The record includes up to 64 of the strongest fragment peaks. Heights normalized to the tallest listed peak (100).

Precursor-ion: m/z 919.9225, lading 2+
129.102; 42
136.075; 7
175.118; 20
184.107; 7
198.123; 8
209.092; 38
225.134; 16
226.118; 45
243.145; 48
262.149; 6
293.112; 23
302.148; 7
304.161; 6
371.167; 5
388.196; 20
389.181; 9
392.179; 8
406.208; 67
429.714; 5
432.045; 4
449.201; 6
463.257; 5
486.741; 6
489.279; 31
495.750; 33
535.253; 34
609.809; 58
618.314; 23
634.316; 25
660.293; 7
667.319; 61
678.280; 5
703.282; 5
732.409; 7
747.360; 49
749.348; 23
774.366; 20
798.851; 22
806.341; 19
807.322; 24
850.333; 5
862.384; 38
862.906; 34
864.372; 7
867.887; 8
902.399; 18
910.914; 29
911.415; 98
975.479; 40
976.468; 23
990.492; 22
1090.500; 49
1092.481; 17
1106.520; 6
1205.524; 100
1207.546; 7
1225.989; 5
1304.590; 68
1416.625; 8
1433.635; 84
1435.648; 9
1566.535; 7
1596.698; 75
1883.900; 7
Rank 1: NKYEVDDIDEEGKER - high, 99%
Mods: none; Formula: C76H119N21O32; Theoretical neutral mass: 1837.8330 Da; Precursor error: -1.4 ppm; Intensity explained: 70%; Bonds covered: 13 of 14; Protein match: SAGA-associated factor 29 (SGF29, Q96ES7); Location: 188-202; Species: Homo sapiens; Measured neutral mass: 1837.830 Da; Order taken from the database: G12-K13
Ions assigned: immonium Y 136.075; y1 175.118; b2-H2O 225.134; b2-NH3 226.118; b2 243.145; internal-YE 293.112; y2 304.161; b3-H2O 388.196; b3-NH3 389.181; internal-YEV 392.179; b3 406.208; y4 489.279; b4 535.253; y5 618.314; b5 634.316; y6 747.360; b6 749.348; y13++ 798.851; y7 862.384; y14++ 862.906; b7 864.372; parent-H2O++ 910.914; parent-NH3++ 911.415; y8 975.479; y9 1090.500; b9 1092.481; y10 1205.524; y11 1304.590; y12-NH3 1416.625; y12 1433.635; y13 1596.698

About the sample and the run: The sample is from Homo sapiens. Fragmentation was done with HCD.